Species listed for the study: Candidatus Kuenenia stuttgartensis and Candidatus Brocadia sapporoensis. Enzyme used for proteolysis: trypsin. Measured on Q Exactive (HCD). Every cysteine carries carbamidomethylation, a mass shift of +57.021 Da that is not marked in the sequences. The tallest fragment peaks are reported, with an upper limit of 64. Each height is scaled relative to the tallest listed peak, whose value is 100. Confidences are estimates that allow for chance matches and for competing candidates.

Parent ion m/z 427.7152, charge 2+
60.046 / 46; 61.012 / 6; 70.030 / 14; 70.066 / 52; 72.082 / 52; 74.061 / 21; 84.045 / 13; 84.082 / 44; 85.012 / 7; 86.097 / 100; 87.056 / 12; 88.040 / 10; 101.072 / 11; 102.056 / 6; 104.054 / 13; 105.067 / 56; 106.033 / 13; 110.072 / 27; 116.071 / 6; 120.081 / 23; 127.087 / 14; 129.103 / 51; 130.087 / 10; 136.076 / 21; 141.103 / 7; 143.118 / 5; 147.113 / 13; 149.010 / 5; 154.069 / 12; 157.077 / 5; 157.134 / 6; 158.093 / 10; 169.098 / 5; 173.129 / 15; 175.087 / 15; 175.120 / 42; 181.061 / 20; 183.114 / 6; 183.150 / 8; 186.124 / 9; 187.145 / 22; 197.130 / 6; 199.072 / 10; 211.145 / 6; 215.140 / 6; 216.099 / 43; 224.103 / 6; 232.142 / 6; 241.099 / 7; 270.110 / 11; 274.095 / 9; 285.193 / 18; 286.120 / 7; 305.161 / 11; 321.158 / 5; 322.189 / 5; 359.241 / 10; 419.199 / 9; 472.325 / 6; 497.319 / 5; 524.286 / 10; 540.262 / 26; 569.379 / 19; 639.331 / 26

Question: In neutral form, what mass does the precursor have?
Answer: From (m/z − 1.00728) × 2 we get 853.416 Da.

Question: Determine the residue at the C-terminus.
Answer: R, that is, arginine.

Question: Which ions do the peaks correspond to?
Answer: y1 at 175.120, y2 at 322.189, y4 at 540.262, y5 at 639.331, b2 at 216.099, y1-NH3 at 158.093, y2-NH3 at 305.161, b2-NH3 at 199.072, a1 at 60.046, p-NH3 2+ at 419.199, imm V at 72.082, imm Q-NH3 at 84.045, imm Q at 101.072, imm M at 104.054, imm F at 120.081

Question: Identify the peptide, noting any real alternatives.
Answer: SQVSMFR
ID confidence: confident, 98%